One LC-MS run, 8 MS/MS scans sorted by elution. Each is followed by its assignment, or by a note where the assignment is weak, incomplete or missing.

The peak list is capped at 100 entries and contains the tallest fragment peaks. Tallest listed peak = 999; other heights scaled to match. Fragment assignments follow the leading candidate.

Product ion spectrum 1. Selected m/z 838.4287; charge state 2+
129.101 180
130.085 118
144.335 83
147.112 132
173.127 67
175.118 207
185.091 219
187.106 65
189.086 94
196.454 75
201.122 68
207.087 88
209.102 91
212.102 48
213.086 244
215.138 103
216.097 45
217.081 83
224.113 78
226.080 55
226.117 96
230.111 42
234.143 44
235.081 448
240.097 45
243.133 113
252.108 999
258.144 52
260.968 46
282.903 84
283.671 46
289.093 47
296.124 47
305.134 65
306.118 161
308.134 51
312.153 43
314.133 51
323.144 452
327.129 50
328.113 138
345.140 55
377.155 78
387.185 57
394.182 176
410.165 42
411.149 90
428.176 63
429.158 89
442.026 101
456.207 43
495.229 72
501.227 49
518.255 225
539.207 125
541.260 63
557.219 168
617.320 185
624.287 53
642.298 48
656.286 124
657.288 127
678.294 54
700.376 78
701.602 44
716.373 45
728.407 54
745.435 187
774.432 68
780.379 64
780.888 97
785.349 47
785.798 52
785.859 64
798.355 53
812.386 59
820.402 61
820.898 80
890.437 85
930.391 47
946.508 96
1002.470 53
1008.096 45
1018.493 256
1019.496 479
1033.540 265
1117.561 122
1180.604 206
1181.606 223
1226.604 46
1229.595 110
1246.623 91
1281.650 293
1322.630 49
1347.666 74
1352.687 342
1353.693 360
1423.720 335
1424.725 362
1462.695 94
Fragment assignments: none
Best candidate: unassigned
Several fragments fit a peptide of similar m/z: NHAATFSSNPQFVVR, charge 2, m/z 837.92; its peaks: 175.118 = y1 | 252.108 = b2 | 323.144 = b3 | 394.182 = b4 | 495.229 = b5 | 642.298 = b6 | 745.435 = y6 | 946.508 = y8 | 1033.540 = y9 | 1180.604 = y10 | 1281.650 = y11 | 1352.687 = y12

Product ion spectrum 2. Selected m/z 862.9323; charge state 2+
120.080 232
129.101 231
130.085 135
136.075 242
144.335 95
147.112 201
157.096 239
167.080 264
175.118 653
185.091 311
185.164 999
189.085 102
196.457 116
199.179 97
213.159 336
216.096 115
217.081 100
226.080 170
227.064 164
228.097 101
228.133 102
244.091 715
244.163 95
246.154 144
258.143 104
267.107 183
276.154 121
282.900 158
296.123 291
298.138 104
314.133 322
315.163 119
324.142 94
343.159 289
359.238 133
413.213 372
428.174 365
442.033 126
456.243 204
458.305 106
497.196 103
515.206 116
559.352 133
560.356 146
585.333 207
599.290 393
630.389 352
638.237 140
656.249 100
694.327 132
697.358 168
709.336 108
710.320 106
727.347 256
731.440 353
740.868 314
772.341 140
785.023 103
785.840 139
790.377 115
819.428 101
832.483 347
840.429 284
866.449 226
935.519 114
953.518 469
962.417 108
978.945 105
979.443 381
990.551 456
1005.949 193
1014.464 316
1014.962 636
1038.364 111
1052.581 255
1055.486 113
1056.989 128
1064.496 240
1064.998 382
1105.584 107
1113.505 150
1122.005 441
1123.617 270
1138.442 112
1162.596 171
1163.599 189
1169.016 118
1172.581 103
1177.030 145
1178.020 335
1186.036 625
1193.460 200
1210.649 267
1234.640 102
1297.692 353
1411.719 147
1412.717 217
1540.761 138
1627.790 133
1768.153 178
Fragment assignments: none
Best candidate: no confident match

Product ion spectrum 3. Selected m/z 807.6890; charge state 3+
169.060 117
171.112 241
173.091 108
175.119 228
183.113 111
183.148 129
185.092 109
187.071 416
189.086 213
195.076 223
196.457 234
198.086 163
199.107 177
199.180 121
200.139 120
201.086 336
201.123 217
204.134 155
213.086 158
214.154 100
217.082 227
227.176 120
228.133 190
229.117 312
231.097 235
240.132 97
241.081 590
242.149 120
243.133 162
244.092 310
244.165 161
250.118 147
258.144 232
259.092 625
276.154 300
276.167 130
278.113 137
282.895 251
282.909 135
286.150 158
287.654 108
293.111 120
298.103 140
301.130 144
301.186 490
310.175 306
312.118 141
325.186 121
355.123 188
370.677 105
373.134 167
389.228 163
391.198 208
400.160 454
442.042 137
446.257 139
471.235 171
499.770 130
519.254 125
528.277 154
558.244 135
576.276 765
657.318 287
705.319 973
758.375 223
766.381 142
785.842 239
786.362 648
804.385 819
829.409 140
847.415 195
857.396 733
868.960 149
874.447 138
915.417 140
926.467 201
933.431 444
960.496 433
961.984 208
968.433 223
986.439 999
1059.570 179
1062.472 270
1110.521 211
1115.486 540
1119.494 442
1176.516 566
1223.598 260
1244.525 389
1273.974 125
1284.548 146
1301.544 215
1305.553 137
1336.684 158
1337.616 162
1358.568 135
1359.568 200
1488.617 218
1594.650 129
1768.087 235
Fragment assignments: none
Best candidate: unknown

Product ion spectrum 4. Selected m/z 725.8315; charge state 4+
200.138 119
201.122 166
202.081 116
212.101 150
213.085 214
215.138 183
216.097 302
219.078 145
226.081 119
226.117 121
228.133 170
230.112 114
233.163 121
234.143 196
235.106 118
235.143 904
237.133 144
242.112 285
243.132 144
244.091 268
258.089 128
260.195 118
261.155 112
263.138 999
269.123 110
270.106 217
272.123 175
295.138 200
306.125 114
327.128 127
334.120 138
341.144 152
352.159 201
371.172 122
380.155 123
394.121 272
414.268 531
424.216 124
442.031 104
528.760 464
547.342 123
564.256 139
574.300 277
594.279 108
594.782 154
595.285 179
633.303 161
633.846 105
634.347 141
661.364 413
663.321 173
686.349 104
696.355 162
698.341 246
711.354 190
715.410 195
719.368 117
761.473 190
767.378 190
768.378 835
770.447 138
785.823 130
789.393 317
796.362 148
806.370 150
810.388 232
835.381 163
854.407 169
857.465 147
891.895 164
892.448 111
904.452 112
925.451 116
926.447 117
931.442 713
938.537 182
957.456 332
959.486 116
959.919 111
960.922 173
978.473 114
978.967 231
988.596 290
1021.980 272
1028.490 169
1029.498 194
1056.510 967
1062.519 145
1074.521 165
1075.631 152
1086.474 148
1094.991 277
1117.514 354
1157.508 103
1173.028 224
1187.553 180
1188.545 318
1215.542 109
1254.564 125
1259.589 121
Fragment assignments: none
Best candidate: no peptide assigned

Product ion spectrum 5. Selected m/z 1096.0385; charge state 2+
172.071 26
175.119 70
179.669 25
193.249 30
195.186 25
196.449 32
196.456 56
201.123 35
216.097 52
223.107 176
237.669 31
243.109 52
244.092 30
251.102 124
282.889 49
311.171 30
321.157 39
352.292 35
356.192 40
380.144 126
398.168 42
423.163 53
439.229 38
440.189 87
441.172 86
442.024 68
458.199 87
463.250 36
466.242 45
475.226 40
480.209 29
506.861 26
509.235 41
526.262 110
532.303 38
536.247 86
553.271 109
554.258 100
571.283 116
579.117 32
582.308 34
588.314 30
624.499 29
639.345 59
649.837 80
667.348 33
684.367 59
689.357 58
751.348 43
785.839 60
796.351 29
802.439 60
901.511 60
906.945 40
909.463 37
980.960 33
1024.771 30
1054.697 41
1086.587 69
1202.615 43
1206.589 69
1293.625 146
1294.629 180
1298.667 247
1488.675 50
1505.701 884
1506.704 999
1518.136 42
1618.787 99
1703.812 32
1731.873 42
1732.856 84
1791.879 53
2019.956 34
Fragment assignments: none
Best candidate: unassigned

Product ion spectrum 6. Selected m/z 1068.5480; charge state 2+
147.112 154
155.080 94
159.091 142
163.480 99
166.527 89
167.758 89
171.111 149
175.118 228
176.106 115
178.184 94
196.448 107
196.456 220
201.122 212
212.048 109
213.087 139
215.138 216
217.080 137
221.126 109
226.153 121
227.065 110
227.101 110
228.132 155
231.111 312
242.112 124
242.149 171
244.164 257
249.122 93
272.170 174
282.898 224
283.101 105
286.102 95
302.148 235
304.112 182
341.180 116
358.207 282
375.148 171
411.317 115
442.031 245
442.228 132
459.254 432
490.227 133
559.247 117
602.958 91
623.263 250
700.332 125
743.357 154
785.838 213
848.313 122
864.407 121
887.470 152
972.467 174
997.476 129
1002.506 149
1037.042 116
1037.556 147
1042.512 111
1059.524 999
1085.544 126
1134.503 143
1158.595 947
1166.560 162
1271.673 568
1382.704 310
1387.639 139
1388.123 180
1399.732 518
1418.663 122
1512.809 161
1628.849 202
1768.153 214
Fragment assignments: none
Best candidate: unknown

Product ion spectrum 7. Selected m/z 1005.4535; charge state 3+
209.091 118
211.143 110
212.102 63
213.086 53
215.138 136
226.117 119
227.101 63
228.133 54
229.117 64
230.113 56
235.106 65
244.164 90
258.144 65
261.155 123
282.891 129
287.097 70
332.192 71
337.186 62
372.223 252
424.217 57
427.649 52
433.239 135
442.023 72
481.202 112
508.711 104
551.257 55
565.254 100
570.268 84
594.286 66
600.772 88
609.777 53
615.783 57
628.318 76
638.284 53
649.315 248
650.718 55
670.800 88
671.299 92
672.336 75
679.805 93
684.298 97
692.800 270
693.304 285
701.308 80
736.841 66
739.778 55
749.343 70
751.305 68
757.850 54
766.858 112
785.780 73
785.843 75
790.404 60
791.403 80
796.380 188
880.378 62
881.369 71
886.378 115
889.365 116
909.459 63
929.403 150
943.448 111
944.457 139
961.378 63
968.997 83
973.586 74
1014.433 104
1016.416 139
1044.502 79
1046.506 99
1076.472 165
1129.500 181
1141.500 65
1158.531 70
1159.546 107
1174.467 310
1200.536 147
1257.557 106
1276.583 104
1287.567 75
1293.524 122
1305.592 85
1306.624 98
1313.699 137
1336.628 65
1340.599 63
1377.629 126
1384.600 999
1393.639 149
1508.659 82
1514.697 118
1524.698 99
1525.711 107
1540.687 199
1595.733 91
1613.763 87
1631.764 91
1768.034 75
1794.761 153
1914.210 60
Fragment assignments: none
Best candidate: no confident match

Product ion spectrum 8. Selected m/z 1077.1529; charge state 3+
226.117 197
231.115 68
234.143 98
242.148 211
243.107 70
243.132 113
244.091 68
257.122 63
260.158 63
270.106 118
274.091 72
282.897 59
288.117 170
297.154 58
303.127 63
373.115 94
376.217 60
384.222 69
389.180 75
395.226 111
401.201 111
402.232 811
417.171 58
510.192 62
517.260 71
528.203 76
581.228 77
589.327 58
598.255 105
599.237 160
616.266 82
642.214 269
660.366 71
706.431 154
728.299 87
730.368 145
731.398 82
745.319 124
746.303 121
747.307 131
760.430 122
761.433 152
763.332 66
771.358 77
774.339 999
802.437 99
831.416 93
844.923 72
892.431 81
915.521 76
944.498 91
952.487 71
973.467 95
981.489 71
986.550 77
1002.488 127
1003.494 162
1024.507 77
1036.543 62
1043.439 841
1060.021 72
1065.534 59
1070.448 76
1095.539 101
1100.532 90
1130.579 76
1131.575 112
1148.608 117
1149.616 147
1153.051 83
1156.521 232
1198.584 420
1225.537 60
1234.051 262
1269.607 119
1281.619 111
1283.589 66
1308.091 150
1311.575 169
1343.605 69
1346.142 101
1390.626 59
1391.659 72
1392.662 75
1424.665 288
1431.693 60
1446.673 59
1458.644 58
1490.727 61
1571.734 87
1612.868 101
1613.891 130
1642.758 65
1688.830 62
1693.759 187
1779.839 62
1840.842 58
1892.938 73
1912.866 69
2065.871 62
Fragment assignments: none
Best candidate: not identified
Several fragments fit a peptide of similar m/z: MVVPAQTTQGSPIGSSPQMSGMAALAAAAAATQK, charge 3, m/z 1077.21; its peaks: 231.115 = b2 | 376.217 = y3 | 589.327 = y6 | 660.366 = y7 | 802.437 = y9 | 915.521 = y10

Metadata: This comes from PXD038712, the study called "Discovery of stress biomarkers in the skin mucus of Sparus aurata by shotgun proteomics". In terms of species, the sample is from Sparus aurata. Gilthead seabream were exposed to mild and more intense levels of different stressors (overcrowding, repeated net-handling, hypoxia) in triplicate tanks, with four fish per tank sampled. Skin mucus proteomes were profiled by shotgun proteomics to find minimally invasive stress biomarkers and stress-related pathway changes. Sample conditions: material: skin mucus; treatment: hypoxia. The protease here was trypsin. Data acquired on Q Exactive.